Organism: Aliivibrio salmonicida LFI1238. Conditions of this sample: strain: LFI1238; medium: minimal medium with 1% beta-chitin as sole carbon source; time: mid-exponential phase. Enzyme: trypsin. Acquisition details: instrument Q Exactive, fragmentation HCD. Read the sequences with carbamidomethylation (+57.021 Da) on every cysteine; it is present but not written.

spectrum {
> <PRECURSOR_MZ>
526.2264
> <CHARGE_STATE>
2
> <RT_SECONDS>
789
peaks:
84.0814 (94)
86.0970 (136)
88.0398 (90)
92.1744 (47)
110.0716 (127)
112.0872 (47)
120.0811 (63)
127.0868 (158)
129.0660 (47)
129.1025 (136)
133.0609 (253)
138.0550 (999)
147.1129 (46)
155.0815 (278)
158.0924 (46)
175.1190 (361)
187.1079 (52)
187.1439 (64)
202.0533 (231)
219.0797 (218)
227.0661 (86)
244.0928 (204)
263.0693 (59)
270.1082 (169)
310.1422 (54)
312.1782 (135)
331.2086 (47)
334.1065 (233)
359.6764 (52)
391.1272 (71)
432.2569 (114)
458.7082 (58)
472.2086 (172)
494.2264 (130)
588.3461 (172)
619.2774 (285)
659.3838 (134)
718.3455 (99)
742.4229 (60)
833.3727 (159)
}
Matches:
  AM(+15.99)DVFCHR (99%)
Precursor mass error: +0.7 ppm
Explained intensity: 45%
Bond coverage: 6 of 7
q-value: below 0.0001
Protein's organism: Aliivibrio salmonicida
Residues whose order the peaks leave open: A1-M2
Identified fragments:
175.1190,y1
312.1782,y2
472.2086,y3
619.2774,y4
310.1422,y4^2
718.3455,y5
359.6764,y5^2
833.3727,y6
219.0797,b2
334.1065,b3
158.0924,y1-NH3
155.0815,b2-CH4SO
270.1082,b3-CH4SO
494.2264,precursor-CH4SO^2
88.0398,imm(D)
110.0716,imm(H)
112.0872,imm(R-NH3)
120.0811,imm(F)
Probable co-eluting peptide: DQM(+15.99)AGVTGVR, charge 2, m/z 525.26; its peaks: b2 244.0928, y3 331.2086, b3 391.1272, y4 432.2569, y6 588.3461, y7 659.3838